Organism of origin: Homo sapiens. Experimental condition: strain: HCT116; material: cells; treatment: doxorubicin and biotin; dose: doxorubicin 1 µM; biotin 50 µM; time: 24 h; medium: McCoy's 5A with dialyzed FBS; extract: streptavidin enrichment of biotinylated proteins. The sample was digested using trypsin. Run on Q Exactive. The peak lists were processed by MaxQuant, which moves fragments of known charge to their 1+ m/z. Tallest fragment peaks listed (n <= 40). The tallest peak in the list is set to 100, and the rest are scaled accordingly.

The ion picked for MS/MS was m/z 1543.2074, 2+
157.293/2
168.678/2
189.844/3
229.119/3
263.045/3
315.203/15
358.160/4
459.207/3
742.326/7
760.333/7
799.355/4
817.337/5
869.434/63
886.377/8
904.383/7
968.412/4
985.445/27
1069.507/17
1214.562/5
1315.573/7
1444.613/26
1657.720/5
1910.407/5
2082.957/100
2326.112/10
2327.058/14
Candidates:
#1 TEVEETAGSVPAEELVEMDAEPQEAEPAK	90%
Elemental formula: C129H205N31O54S | Monoisotopic mass: 3084.3969 Da | Mass error: +1.1 ppm | Matched intensity: 86% | Bonds covered: 9 of 28 | Protein: A-kinase anchor protein 12 (AKAP12, Q02952) | Location: 433-461 | Taxon: Homo sapiens
Peak labels:
- 229.119: int(EV)
- 315.203: y3
- 358.160: int(EVE)
- 459.207: b4
- 742.326: b7-H2O
- 760.333: b7
- 799.355: b8-H2O
- 869.434: y8
- 886.377: b9-H2O
- 904.383: b9
- 985.445: b10-H2O
- 1069.507: y10
- 1315.573: y12
- 1444.613: y13
- 2082.957: y19
- 2326.112: y22